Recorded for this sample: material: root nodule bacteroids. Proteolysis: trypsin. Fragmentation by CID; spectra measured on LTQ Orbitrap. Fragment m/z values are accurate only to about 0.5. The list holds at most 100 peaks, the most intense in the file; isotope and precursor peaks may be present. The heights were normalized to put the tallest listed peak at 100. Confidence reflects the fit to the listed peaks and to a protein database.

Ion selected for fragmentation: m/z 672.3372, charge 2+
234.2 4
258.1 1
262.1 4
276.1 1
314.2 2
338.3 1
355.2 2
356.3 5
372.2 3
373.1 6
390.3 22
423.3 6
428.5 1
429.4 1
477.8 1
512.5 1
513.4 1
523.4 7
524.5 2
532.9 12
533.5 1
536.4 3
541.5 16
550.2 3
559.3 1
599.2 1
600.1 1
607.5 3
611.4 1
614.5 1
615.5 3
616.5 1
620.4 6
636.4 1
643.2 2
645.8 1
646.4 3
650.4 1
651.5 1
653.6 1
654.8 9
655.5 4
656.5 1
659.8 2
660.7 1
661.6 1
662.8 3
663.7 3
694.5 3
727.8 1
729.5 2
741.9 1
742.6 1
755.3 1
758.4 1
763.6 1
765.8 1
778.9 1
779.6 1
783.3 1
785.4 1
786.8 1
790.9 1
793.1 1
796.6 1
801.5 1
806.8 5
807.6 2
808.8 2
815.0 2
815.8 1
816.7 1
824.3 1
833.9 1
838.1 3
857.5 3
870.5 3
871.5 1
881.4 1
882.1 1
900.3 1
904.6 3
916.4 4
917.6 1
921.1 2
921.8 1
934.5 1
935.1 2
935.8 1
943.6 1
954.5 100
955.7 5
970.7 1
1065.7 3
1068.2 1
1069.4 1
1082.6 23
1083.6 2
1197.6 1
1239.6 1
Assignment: NFQPYSAIFEK
Estimated probability: 99%
Monoisotopic mass: 1342.6558 Da; Precursor error: +3.0 ppm; Explained intensity: 62%; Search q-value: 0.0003; Measured neutral mass: 1342.660 Da; Order not fixed by the main ion series: F9-K11
Assigned peaks: y8+ (954.5), y9+ (1082.6), b3+ (390.3), y9++ (541.5), y9-H2O++ (532.9), y3+ (423.3), b3-NH3+ (373.1), y8+ iso1 (955.7), a2+ (234.2), b2+ (262.1), y10++ (615.5), y9-NH3+ (1065.7), y7+ (857.5), y5+ (607.5), y6+ (694.5), y4+ (536.4), b3-H2O+ (372.2), b8-NH3+ (904.6), y9+ iso1 (1083.6)